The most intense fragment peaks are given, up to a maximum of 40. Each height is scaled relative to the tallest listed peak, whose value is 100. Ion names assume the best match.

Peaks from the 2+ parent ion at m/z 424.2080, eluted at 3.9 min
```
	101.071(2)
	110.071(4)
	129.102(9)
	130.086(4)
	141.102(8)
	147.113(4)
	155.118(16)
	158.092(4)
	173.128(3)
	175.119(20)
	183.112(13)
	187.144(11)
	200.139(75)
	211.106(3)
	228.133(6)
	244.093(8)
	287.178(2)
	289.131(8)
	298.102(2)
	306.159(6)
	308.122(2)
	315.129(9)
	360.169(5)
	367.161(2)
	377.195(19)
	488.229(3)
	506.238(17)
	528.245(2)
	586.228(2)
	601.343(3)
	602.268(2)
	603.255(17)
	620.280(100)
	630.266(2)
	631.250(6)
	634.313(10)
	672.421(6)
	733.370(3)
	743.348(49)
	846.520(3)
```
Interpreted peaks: 175.119 y1+ +R, 306.159 y2+ +M, 377.195 y3+ +A, 506.238 y4+ +E, 620.280 y5+ +N, 733.370 y6+ +I, 228.133 b2+ +NI, 158.092 y1-NH3+, 289.131 y2-NH3+, 360.169 y3-NH3+, 488.229 y4-H2O+, 602.268 y5-H2O+, 603.255 y5-NH3+, 211.106 b2-NH3+, 200.139 a2+, 244.093 NE internal, 315.129 NEA internal
Best candidate: NINEAMR, probability 99%
Chemical formula: C33H58N12O12S
Monoisotopic mass: 846.4018 Da
Mass error: -0.4 ppm
Intensity explained: 65%

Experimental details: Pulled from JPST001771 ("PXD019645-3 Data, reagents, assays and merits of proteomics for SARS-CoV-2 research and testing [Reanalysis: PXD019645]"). The protease used was trypsin. Instrument used: Orbitrap Fusion Lumos.